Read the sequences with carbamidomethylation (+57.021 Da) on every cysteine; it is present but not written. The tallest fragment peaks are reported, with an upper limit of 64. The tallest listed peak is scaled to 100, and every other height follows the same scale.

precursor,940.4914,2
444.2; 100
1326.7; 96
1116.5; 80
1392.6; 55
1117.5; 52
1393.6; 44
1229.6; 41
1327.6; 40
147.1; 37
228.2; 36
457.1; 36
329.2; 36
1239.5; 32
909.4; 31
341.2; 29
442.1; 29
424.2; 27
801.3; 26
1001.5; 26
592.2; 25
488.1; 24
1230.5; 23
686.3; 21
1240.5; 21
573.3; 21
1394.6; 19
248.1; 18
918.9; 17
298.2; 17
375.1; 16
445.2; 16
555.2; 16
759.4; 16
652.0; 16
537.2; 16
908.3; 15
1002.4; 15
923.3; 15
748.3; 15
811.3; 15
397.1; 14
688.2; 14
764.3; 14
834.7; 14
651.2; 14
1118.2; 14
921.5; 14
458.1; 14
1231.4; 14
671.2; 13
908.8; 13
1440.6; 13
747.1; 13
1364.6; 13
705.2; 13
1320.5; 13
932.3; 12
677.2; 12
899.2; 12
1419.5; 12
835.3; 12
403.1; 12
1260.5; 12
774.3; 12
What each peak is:
y1 +K	147.1
y2 +T	248.1
y4 +PV	444.2
y5 +E	573.3
y6 +L	686.3
y7 +D	801.3
y9 +SI	1001.5
y10 +D	1116.5
y11 +I	1229.6
y12 +Y	1392.6
b2 +LN	228.2
b3 +L	341.2
b4 +M(ox)	488.1
b5 +Y	651.2
b6 +I	764.3
y5-H2O	555.2
y4 M+1	445.2
y9 M+1	1002.4
y10 M+1	1117.5
y11 M+1	1230.5
y12 M+1	1393.6
Peptide candidates:
1. LNLM(ox)YIDSIDLEPVTK [firm]
Elemental formula: C84H138N18O28S | Bonds covered: 12 of 15 | Source protein: CTP synthase 2 (Ctps2, P70303) | Protein positions: 332-347 | Neutral mass: 1878.968 Da | Order not fixed by the main ion series: L1-N2, S8-I9, P13-V14

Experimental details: Taxonomy: Mus musculus. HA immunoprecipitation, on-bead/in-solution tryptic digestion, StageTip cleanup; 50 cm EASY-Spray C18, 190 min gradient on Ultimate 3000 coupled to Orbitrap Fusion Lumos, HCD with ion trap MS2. The peptides come from proteins digested with trypsin. For these measurements the instrument was Orbitrap Fusion Lumos and fragmentation was done by HCD. Fragment m/z values are accurate only to about 0.5.